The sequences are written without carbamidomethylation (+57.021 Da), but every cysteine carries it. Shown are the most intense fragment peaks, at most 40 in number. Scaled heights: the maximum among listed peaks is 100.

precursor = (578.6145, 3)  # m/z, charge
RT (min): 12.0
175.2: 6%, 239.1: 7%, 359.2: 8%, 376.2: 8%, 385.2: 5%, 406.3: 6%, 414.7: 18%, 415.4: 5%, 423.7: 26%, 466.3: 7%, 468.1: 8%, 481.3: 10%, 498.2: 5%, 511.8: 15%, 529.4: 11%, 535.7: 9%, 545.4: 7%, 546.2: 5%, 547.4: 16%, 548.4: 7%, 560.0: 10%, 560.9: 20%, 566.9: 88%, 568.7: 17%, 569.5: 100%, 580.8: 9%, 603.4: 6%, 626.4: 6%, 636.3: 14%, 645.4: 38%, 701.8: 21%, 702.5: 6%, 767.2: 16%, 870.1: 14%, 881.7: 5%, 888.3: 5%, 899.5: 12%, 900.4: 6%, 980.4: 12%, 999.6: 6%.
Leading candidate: EAMLEAKDENHKYR
ID confidence: 99%
PTMs: none | Molecular formula: C73H116N22O25S | Calculated mass: 1732.8203 Da | Bonds covered: 11 of 13 | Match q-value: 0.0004 | Taxon: Trichococcus patagoniensis | Stretches of unproven order: L4-E5, K12-Y13
Explained peaks: b6 or y10^2+ = 645.4, y6^2+ or b11^3+ = 423.7, y11^2+ = 701.8, y12^2+ = 767.2, y10-18^2+ = 636.3, y7^2+ = 481.3, y13^3+ = 535.7, y9^2+ = 580.8, y5^2+ = 359.2, y8^2+ = 545.4, y3 = 466.3, y4 = 603.4, y1 = 175.2, b9-18 = 999.6, b8 = 888.3

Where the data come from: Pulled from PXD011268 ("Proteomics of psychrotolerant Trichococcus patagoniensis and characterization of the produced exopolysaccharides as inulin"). Origin (species): Trichococcus patagoniensis. Sample details: strain: DSM 18806T; material: cells; treatment: growth at 30 °C; extract: French press lysate, in-gel tryptic digest; fraction: gel slice b. Proteins were digested with trypsin. Instrument = LTQ Orbitrap; fragmentation = CID. Low-resolution MS/MS; allow 0.5 m/z on fragment masses.